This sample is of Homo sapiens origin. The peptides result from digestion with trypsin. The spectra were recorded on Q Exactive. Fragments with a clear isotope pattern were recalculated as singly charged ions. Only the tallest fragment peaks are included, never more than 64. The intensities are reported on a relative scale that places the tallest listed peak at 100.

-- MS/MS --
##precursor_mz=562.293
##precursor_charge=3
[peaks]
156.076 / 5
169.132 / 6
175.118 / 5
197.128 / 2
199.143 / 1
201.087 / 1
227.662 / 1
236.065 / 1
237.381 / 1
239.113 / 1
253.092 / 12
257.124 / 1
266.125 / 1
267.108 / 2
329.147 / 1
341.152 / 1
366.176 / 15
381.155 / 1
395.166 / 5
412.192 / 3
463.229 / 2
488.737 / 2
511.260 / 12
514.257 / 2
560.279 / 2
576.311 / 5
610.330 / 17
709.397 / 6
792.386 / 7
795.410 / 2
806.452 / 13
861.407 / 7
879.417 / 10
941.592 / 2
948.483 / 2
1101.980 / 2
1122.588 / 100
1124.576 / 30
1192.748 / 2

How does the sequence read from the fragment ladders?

Charge 3+ and m/z 562.293 put the neutral mass of the precursor at 1683.857 Da.

y series, C-terminal residue first, counted from water plus a proton (19.018):
y1 156.076: +137.058 = H
y3 412.192: +256.116 = tentatively Q + Q
y4 511.260: +99.068 = V
y5 610.330: +99.070 = V
y6 709.397: +99.067 = V
y7 806.452: +97.055 = P
From the final y ion to the full peptide (MH+): 878.41 = a stretch of undetermined residues

b ions read from the N-terminal end; the starting point is a proton (1.007):
b2 253.092: +252.085 = a gap consistent with D + H
b3 366.176: +113.084 = L/I
b4 463.229: +97.053 = P
b5 576.311: +113.082 = L/I
b7 792.386: +216.075 = a gap consistent with C + L/I, or D + T, or E + S
b8 879.417: +87.031 = S

Result: {252.085}LPL{216.075}SPVVV{256.116}H, incomplete where a mass is shown. L is written for L/I.

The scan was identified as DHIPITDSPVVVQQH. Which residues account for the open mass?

252.085: DH, 252.086 by calculation
216.075: TD, 216.075 by calculation
256.116: QQ, 256.117 by calculation
Whole peptide: calculated 1683.858 Da, measured 1683.857.

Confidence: very high, 99%
Labelled peaks:
| m/z | ion |
|---|---|
| 156.076 | y(1) |
| 412.192 | y(3) |
| 511.260 | y(4) |
| 610.330 | y(5) |
| 709.397 | y(6) |
| 806.452 | y(7) |
| 253.092 | b(2) |
| 366.176 | b(3) |
| 463.229 | b(4) |
| 576.311 | b(5) |
| 792.386 | b(7) |
| 879.417 | b(8) |
| 488.737 | b(9)++ |
| 266.125 | y(2)-H2O |
| 267.108 | y(2)-NH3 |
| 395.166 | y(3)-NH3 |
| 861.407 | b(8)-H2O |
| 169.132 | int PV-CO |
| 197.128 | int PV |
| 199.143 | int VV |
| 257.124 | int QQ |